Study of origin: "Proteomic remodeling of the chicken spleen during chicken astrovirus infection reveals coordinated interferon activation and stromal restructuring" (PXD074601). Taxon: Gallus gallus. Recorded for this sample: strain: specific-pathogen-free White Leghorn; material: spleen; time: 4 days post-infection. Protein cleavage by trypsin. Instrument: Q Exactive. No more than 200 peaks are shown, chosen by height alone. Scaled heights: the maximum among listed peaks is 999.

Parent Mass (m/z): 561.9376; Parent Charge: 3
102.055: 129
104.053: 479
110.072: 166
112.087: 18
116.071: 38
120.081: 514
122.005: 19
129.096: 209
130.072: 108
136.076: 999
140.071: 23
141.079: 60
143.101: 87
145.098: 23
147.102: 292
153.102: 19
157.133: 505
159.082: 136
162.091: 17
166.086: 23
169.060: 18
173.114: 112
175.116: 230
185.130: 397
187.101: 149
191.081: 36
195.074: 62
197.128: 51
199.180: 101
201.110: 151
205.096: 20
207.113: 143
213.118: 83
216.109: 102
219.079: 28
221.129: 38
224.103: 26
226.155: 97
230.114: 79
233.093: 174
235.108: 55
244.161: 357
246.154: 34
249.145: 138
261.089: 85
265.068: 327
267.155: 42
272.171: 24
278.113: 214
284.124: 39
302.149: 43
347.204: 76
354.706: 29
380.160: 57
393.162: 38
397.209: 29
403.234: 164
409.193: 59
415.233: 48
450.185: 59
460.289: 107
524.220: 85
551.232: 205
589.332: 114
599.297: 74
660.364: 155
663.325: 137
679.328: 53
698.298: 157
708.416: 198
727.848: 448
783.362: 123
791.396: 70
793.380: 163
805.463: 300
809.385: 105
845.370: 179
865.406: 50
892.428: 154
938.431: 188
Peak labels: immonium E (102.055) | immonium M (104.053) | immonium R-NH3 (112.087) | y1 (175.116) | b2 (230.114) | y2 (246.154) | y3 (347.204) | y4 (460.289) | y5 (589.332) | y11²⁺ (599.297) | y6 (660.364) | y12²⁺ (663.325) | y13²⁺ (727.848) | y14-NH3²⁺ (783.362) | y7 (791.396)
Plausible peptides:
* TQEQLAAEMAELTAR, carrying a sodium ion in place of a proton (+21.982 Da) at an undetermined site: 0.90
Source protein: Moesin (MSN, A0A1D5NYK7)
Protein positions: 413-427
Measured neutral mass: 1682.791 Da